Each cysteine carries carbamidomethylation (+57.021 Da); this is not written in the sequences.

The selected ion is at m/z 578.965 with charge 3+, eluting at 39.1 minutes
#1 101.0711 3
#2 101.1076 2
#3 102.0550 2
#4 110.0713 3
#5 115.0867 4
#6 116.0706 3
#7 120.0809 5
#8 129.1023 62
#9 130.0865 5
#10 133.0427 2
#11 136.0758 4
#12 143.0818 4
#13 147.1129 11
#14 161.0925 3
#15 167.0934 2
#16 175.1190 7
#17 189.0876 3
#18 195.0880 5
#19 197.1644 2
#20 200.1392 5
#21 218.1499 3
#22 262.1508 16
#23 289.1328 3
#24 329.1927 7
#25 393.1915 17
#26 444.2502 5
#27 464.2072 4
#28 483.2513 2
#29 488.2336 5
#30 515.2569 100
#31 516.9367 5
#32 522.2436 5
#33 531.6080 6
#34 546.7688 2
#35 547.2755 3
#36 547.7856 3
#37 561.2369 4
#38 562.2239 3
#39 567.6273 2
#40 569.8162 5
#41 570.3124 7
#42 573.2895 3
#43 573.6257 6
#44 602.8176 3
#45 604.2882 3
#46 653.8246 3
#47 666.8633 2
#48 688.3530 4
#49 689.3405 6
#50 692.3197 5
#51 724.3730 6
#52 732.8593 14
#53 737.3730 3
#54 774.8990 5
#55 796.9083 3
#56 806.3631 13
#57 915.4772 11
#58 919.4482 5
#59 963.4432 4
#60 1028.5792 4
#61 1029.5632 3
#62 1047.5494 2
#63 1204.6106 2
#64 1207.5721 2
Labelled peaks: 175.1190 is y1; 262.1508 is y2; 464.2072 is y4; 692.3197 is y6; 806.3631 is y7; 919.4482 is y8; 1047.5494 is y9; 1207.5721 is y10; 604.2882 is y10^2+; 653.8246 is y11^2+; 689.3405 is y12^2+; 732.8593 is y13^2+; 796.9083 is y14^2+; 531.6080 is y14^3+; 143.0818 is b2; 737.3730 is b14^2+; 570.3124 is b11-NH3^2+; 115.0867 is a2; 573.2895 is precursor-NH3^3+; 101.1076 is Imm-K; 133.0427 is Imm-C(cam)
Suggested sequence: AAKSAVCKINIDSDSR
Estimated confidence: 99%
Elemental formula: C70H123N23O26S; Theoretical neutral mass: 1733.8730 Da; Observed mass: 1733.873 Da; Residues whose order the peaks leave open: I11-D12, S13-D14

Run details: Proteolysis: trypsin. Fragment spectra were generated by HCD and measured on Orbitrap Exploris 480.